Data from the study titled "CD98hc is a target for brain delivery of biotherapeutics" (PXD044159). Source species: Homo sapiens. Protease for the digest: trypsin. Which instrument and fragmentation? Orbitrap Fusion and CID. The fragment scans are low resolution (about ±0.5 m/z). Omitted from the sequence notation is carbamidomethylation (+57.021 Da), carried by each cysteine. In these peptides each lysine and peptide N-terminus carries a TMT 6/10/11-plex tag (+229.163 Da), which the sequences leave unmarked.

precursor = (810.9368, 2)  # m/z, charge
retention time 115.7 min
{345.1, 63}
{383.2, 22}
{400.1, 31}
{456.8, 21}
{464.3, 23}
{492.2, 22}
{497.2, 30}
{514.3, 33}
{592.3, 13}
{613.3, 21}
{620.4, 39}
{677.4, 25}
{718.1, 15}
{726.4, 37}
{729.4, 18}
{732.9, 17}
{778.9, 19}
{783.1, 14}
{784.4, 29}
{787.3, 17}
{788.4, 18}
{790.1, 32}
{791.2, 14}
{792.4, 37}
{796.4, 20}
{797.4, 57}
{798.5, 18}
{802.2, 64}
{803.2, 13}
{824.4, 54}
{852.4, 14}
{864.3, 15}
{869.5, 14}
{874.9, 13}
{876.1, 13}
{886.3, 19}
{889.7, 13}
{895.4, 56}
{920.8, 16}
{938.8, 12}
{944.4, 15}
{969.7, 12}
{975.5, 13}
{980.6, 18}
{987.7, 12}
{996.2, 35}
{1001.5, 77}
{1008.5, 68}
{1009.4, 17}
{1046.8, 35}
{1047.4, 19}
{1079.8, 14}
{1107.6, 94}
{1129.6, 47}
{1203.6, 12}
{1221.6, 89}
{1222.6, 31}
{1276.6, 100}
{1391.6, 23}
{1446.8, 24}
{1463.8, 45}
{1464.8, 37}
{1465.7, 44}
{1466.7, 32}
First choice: DFQGFALVNPQR
How sure: 99%
Modified residues: only the fixed ones | Chemical formula: C71[13C]4H114N19[15N]O20 | Monoisotopic mass: 1619.8623 Da | Intensity explained: 62% | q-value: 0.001 | Source protein: Basement membrane-specific heparan sulfate proteoglycan core protein (HSPG2, P98160) | Species: Homo sapiens | Specificity: one end was not made by the enzyme | Stretches of unproven order: P10-Q11
Peak annotations:
- 345.1: b1
- 383.2: y3-NH3
- 400.1: y3
- 464.3: a2
- 492.2: b2
- 497.2: y4-NH3
- 514.3: y4
- 592.3: a3
- 613.3: y5
- 620.4: b3
- 677.4: b4
- 726.4: y6
- 796.4: a5
- 797.4: y7
- 798.5: y7 13C
- 802.2: parent-H2O 2+
- 824.4: b5
- 895.4: b6
- 944.4: y8
- 1001.5: y9
- 1008.5: b7
- 1009.4: b7 13C
- 1107.6: b8
- 1129.6: y10
- 1203.6: b9-H2O
- 1221.6: b9
- 1222.6: b9 13C
- 1276.6: y11
- 1446.8: b11